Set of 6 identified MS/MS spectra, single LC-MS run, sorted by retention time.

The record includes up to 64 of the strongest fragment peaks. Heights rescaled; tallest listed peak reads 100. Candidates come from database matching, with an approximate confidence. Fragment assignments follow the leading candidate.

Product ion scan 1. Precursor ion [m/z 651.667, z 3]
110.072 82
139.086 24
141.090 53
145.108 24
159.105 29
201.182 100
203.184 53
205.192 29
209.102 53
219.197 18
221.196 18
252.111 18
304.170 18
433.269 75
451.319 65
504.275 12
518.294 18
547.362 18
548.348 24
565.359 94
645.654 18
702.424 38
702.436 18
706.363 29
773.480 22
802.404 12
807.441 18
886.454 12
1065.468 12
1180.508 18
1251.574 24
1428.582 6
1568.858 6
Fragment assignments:
451.319	y1 +K(+304.21)
565.359	y2 +N
702.424	y3 +H
433.269	b1 +(+304.21)-Q
706.363	b4 +ASD
1251.574	b10
645.654	precursor-H2O+++
209.102	internal-AH
110.072	imm. H
First choice: (+304.21)-QASDTGSNDAHNK(+304.21) (prob. 90%)
Precursor neutral mass: 1951.979 Da; Residues the ladder does not order: A2-D4, T5-A10

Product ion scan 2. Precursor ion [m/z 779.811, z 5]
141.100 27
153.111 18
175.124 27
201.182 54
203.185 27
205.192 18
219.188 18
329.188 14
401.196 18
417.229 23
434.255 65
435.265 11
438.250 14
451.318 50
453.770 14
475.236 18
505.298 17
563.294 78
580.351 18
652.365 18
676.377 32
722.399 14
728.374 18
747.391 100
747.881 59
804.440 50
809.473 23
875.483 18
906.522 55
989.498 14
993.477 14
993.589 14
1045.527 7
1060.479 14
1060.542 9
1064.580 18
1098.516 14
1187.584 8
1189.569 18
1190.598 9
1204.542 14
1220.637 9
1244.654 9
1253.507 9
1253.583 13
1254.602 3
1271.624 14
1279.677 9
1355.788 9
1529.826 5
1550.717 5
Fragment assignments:
451.318	y1 +K(+304.21)
580.351	y2 +E
809.473	y5 +SAA
906.522	y6 +P
453.770	y6++
1064.580	y8 +AS
1279.677	y11 +SGA
434.255	b1 +(+304.21)-E
563.294	b2 +E
676.377	b3 +L
804.440	b4 +Q
875.483	b5 +A
1060.542	b15++
1244.654	b19++
1187.584	b9-NH3
1271.624	b20-NH3++
First choice: (+304.21)-EELQANGSAPAADK(+304.21)EEPAAAGSGAASPSAAEK(+304.21) (prob. 90%)
Precursor neutral mass: 3894.019 Da; Residues the ladder does not order: N6-E15, E16-A19, A20-G21, S22-A24, A25-S26, S28-A30

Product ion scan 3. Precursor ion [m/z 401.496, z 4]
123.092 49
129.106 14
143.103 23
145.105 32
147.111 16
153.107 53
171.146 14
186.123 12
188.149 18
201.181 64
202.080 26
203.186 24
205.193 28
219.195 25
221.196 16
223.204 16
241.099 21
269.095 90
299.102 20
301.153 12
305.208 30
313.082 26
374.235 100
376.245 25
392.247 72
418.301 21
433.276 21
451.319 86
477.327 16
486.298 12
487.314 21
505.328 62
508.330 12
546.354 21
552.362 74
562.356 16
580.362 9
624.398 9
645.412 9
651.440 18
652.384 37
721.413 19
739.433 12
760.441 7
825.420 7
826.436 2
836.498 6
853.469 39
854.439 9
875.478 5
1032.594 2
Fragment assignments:
451.319	y1 +K(+304.21)
552.362	y2 +T
651.440	y3 +V
392.247	b1 +(+304.21)-S
505.328	b2 +L
739.433	b4 +FS
853.469	b5 +N
487.314	b2-H2O
721.413	b4-H2O
477.327	a2
624.398	a3
301.153	internal-SNV
First choice: (+304.21)-SLFSNVVTK(+304.21) (prob. 99%)
Precursor neutral mass: 1601.955 Da; Residues the ladder does not order: F3-S4

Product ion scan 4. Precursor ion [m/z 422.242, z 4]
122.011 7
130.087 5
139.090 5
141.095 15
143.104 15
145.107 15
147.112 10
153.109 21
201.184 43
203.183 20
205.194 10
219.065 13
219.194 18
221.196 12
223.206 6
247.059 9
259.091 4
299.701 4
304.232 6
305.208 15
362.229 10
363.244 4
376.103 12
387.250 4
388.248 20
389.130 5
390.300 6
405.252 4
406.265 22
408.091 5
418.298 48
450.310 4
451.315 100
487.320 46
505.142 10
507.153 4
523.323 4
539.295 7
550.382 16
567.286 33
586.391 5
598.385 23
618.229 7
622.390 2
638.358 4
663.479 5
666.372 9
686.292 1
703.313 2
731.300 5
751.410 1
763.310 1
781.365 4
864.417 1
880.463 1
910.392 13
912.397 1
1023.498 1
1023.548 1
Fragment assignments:
451.315	y1 +K(+304.21)
550.382	y2 +V
663.479	y3 +L
406.265	b1 +(+304.21)-T
781.365	b4 +PC(+45.99)E
910.392	b5 +E
1023.498	b6 +I
376.103	internal-PC(+45.99)E
408.091	internal-C(+45.99)EE
618.229	internal-PC(+45.99)EEI
First choice: (+304.21)-TPC(+45.99)EEILVK(+304.21) (prob. 99%)
Precursor neutral mass: 1684.939 Da; Residues the ladder does not order: P2-E4

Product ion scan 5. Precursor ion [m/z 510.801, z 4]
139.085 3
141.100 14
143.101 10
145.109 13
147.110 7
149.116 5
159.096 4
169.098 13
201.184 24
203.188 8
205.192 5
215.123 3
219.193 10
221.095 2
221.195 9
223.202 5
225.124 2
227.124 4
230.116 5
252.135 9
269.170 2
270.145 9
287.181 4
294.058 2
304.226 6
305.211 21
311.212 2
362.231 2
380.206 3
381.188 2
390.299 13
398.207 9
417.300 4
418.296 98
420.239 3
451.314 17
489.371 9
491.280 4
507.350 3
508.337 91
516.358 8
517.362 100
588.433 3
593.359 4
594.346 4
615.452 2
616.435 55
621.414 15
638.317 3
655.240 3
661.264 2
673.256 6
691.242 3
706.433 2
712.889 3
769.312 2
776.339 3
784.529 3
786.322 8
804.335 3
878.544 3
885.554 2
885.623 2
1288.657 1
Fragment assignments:
451.314	y1 +K(+304.21)
508.337	y2 +G
621.414	y3 +I
311.212	y3++
878.544	y6 +GSL
712.889	y11++
418.296	b1 +(+304.21)-L
517.362	b2 +V
616.435	b3 +V
784.529	b5 +PA
885.554	b6 +T
1288.657	b10-H2O
390.299	a1
489.371	a2
588.433	a3
252.135	internal-PAT-H2O
270.145	internal-PAT
294.058	internal-C(+45.99)GS
305.211	intact tag
First choice: (+304.21)-LVVPATQC(+45.99)GSLIGK(+304.21) (prob. 99%)
Precursor neutral mass: 2039.175 Da; Residues the ladder does not order: P4-A5, Q7-C8, G9-L11

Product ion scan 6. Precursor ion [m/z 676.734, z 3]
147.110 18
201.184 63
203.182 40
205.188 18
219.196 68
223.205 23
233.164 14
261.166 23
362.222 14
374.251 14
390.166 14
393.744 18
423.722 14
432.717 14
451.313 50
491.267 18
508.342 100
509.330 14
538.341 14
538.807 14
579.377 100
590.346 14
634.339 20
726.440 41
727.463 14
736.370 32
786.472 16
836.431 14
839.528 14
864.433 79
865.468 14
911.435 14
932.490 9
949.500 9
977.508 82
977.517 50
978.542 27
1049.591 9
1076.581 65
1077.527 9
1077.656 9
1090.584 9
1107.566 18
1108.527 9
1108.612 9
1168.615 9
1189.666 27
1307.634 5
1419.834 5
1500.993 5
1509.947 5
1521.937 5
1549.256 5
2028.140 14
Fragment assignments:
451.313	y1 +K(+304.21)
508.342	y2 +G
579.377	y3 +A
726.440	y4 +F
839.528	y5 +I
736.370	b4
864.433	b5 +Q
977.517	b6 +L
1076.581	b7 +V
1189.666	b8 +L
First choice: (+304.21)-SQTDQLVLIFAGK(+304.21) (prob. 99%)
Precursor neutral mass: 2027.180 Da; Residues the ladder does not order: S1-D4

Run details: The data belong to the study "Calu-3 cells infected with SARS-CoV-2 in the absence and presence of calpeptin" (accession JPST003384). Origin (species): Homo sapiens. Conditions of this sample: strain: Calu-3; material: cells. The protein sample was treated with trypsin for digestion. Instrument for these spectra: TripleTOF 5600.